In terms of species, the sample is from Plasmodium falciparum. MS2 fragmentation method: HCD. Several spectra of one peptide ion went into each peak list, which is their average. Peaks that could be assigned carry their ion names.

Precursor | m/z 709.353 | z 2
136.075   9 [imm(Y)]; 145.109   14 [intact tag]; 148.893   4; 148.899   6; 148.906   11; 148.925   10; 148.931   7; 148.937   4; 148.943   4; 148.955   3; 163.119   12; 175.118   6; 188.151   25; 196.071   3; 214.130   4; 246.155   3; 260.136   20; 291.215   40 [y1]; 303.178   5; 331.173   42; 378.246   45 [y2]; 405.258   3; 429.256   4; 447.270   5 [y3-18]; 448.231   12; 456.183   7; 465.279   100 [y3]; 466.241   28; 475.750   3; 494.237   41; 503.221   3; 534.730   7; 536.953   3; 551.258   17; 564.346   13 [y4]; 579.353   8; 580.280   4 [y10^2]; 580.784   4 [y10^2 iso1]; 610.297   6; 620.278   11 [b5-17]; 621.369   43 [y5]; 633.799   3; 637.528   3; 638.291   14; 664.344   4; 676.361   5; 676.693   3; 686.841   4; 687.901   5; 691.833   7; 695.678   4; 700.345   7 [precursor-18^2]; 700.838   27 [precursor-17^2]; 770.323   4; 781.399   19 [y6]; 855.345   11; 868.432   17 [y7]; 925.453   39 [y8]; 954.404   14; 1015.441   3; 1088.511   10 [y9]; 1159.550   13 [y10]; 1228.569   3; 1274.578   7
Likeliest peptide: (itraq4)-NAYGSC(cam)GVSSK(itraq4), 99%
Modified residues: an iTRAQ 4-plex tag on the N-terminus, carbamidomethylation on C6 and an iTRAQ 4-plex tag on K11 | Formula: C53[13C]6H96N16[15N]2O20S | Share of listed intensity explained: 51% | Cleavages seen: 10 of 10 | Residues whose order the peaks leave open: none